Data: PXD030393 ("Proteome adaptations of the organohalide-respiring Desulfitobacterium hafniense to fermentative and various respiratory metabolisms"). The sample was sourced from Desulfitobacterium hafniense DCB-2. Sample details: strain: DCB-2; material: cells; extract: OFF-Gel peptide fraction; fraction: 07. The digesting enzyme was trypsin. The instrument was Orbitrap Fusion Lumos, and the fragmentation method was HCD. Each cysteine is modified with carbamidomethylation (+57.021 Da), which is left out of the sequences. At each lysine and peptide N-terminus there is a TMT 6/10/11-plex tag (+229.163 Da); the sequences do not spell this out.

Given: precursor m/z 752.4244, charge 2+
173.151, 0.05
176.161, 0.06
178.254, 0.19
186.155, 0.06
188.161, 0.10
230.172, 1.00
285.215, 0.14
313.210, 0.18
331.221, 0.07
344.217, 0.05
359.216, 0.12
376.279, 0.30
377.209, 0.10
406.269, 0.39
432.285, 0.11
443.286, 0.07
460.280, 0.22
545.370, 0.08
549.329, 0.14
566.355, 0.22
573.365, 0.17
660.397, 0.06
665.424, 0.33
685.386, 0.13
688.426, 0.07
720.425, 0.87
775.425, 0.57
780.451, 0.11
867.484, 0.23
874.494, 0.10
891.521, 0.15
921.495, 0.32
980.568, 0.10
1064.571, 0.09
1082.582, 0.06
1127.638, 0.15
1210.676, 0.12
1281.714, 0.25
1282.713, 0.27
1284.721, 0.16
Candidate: M(+15.99)FLSDVW(+3.99)K (0.90)
Precursor error: +8.9 ppm
Species: Desulfitobacterium hafniense
Observed mass: 1502.834 Da
Residues the ladder does not order: none
Assignments: 230.172 intact tag, 376.279 y1, 377.209 b1, 460.280 b2-CH4SO, 549.329 y2-NH3, 566.355 y2, 573.365 b3-CH4SO, 660.397 b4-CH4SO, 665.424 y3, 720.425 precursor-CH4SO²⁺, 775.425 b5-CH4SO, 780.451 y4, 867.484 y5, 874.494 b6-CH4SO, 980.568 y6, 1064.571 b7-CH4SO, 1127.638 y7